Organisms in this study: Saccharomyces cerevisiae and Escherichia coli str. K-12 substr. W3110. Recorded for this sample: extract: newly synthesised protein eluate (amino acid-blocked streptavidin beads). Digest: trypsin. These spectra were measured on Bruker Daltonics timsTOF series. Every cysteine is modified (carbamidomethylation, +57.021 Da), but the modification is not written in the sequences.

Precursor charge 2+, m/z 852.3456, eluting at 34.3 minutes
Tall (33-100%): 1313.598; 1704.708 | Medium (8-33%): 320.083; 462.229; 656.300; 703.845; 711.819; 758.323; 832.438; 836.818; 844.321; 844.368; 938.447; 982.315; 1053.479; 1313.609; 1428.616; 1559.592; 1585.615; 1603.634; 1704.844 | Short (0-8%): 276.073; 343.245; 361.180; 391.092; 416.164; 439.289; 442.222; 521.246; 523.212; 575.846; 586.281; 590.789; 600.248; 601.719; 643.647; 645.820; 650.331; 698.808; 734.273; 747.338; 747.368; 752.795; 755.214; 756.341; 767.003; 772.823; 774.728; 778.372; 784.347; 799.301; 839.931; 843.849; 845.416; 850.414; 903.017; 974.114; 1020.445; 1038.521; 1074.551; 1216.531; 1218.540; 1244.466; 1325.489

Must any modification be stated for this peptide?
No reportable modification.

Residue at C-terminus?
Arginine, i.e. R.

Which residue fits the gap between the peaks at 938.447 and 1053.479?
The gap equals 115.032 and corresponds to aspartate (D), which has a residue mass of 115.027.

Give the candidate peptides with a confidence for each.
* DCDPYDSEFITGER, very high

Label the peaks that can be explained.
1313.598 y11 | 1053.479 y9 | 462.229 y4 | 1428.616 y12 | 982.315 b8 | 938.447 y8 | 1325.489 b11-H2O | 1216.531 y10 | 391.092 b3 | 361.180 y3

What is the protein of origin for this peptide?
Isocitrate lyase (aceA, P0A9G6, Escherichia coli), residues 244 to 257.

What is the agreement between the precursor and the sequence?
Error in ppm: -0.8 (calculated m/z 852.3463).

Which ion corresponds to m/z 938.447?
It is y8 at m/z 938.447: the last 8 residues (SEFITGER), charge 1+.

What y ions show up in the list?
y3, y4, y8, y9, y10, y11 and y12.